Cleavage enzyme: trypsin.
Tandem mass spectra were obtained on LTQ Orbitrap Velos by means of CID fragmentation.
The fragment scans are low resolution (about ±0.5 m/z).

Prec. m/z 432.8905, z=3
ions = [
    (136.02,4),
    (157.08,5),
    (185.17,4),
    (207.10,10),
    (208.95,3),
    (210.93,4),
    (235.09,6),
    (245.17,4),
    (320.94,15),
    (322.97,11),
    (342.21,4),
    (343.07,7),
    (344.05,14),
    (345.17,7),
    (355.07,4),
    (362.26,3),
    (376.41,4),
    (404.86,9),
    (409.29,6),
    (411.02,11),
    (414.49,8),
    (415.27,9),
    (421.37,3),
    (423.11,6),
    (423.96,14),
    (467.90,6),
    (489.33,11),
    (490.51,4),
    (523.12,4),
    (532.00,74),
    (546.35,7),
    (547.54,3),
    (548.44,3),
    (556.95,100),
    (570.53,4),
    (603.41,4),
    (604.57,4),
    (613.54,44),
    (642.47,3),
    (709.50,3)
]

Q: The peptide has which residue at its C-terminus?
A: Lysine, K.

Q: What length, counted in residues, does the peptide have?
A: 12 residues long.

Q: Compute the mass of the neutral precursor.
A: By the relation M = (m/z − 1.00728) × 3, M is 1295.650 Da.

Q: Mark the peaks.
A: 136.02 imm. Y | 207.10 a2 | 235.09 b2 | 376.41 b6++ | 404.86 b7++ | 467.90 y9++ | 489.33 y5 | 490.51 y5 isotope | 532.00 y10++ | 546.35 y6 | 613.54 y11++ | 709.50 y7

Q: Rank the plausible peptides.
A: AYKPQYGPGTSK
Confidence in the match: firm